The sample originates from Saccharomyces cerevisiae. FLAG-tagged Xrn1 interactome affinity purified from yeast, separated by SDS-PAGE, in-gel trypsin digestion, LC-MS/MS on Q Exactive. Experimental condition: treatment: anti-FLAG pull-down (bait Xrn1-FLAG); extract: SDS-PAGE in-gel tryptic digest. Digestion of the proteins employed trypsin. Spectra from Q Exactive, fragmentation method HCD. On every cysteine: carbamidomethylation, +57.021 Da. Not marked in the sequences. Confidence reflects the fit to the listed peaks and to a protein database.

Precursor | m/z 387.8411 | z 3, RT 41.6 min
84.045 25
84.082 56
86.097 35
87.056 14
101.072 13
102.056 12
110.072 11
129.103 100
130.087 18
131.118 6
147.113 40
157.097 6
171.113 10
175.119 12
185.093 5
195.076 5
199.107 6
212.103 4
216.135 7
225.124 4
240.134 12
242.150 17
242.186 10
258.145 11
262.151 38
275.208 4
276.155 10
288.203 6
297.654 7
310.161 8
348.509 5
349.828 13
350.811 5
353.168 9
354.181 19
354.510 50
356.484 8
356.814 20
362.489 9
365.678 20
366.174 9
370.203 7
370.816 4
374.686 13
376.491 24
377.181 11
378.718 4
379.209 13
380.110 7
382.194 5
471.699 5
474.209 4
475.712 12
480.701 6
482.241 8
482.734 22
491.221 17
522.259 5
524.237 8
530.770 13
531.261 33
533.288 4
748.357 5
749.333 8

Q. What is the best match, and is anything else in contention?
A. {"NPSDEKNDSR": 0.90}

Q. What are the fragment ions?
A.
84.05,imm E-H2O
84.08,imm K-NH3
87.06,a_1
102.06,imm E
175.12,y_1
195.08,b_2-NH3
212.10,b_2
262.15,y_2
310.16,y_5^2
349.83,y_9^3
365.68,y_6-H2O^2
366.17,y_6-NH3^2
374.69,y_6^2
377.18,y_3
475.71,y_8^2
491.22,y_4
524.24,y_9^2
748.36,y_6